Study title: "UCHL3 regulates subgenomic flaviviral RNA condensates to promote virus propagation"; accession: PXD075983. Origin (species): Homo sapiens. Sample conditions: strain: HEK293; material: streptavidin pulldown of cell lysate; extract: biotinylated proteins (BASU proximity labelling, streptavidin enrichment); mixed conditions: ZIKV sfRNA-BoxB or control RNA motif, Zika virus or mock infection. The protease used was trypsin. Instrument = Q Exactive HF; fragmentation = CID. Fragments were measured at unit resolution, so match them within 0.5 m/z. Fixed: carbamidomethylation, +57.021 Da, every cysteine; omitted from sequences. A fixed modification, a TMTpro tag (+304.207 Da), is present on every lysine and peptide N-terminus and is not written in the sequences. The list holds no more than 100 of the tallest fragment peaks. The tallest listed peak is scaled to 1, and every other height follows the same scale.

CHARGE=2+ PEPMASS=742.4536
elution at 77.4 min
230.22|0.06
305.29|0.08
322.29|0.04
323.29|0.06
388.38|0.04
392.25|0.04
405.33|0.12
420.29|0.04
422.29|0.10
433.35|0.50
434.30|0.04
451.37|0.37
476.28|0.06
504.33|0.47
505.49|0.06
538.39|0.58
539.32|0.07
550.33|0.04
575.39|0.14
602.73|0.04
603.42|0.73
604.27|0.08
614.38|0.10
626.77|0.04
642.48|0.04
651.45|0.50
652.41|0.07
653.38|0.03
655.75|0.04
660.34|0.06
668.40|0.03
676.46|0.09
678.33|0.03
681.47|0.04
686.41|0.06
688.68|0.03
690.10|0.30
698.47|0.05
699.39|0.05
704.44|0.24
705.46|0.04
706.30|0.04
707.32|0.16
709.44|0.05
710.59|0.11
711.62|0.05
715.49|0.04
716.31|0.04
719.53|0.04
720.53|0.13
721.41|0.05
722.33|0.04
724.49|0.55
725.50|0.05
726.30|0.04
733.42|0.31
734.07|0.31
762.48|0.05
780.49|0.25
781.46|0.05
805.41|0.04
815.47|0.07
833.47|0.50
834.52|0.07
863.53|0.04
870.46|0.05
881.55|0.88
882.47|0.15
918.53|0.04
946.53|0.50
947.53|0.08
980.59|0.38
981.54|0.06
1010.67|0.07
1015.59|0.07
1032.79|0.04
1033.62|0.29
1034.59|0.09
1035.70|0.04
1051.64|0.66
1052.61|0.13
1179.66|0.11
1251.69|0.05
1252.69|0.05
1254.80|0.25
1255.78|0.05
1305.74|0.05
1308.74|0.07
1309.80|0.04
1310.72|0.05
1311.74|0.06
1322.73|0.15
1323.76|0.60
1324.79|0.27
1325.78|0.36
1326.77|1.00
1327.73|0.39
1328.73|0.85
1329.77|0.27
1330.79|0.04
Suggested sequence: QAVTELSK
Estimated probability: 99%
Modified residues: only the fixed ones; Calculated monoisotopic mass: 1482.8903 Da; Error: +1.6 ppm; Intensity explained: 52%; Bond coverage: 7 of 7; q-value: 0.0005; Species: Homo sapiens; Measured neutral mass: 1482.893 Da; Order taken from the database: none
Interpreted peaks:
* 881.55 = y5
* 603.42 = b3
* 1051.64 = y7
* 538.39 = y2
* 833.47 = b5
* 433.35 = b1 or y1-H2O
* 946.53 = b6
* 651.45 = y3
* 504.33 = b2
* 980.59 = y6
* 451.37 = y1
* 733.42 = precursor-H2O^2+
* 1033.62 = b7
* 780.49 = y4
* 704.44 = b4
* 882.47 = y5 M+1
* 575.39 = a3
* 1052.61 = y7 M+1
* 405.33 = a1
* 676.46 = a4
* 604.27 = b3 M+1
* 947.53 = b6 M+1
* 834.52 = b5 M+1
* 815.47 = b5-H2O
* 539.32 = y2 M+1
* 1015.59 = b7-H2O
* 652.41 = y3 M+1
* 476.28 = a2
* 981.54 = y6 M+1
* 505.49 = b2 M+1
* 686.41 = b4-H2O
* 762.48 = y4-H2O
* 781.46 = y4 M+1
* 705.46 = b4 M+1
* 918.53 = a6
* 863.53 = y5-H2O